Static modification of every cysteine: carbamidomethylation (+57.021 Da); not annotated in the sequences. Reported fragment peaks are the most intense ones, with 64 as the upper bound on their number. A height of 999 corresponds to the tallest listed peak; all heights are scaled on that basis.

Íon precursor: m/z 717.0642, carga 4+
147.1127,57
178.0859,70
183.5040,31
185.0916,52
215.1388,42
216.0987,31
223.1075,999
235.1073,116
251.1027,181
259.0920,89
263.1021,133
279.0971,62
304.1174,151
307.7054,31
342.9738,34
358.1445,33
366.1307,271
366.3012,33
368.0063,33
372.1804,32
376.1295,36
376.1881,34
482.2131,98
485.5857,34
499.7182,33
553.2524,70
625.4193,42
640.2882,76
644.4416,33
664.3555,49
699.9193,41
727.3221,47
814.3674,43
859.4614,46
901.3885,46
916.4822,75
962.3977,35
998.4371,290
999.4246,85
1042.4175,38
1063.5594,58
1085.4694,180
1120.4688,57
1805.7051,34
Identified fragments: 482.2131 [y(3) +FCR], 553.2524 [y(4) +A], 640.2882 [y(5) +S], 727.3221 [y(6) +S], 814.3674 [y(7) +S], 901.3885 [y(8) +S], 998.4371 [y(9) +P], 499.7182 [y(9)²⁺], 1085.4694 [y(10) +S], 1120.4688 [y(20)²⁺], 251.1027 [b(2) +SY], 366.1307 [b(3) +D], 223.1075 [a(2)], 185.0916 [internal SP], 216.0987 [internal SQ], 235.1073 [internal DF-CO], 263.1021 [internal DF], 279.0971 [internal YD], 376.1295 [internal SQC], 376.1881 [internal DFI]
Peptide matches:
1. SYDFISQCATHGYHISPSSSSAFCR	probable, 90%
Formula: C123H177N35O41S2
Calculated mass: 2864.2283 Da
Error: -0.2 ppm
Intensity explained: 70%
Cleavages seen: 11 of 24
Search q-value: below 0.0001
Protein match: Laminin subunit alpha-5 (LAMA5, A0A3Q1MA79)
Protein positions: 1392-1416
Order not shown by the fragments: S1-Y2, F4-I5, S6-I15, F23-R25

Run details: The material is from Bos taurus. Sample conditions: material: anterior pituitary; treatment: high plane of nutrition; time: 21 weeks of age. Proteins were digested with trypsin. Fragmentation was carried out by HCD, with Q Exactive HF as the instrument.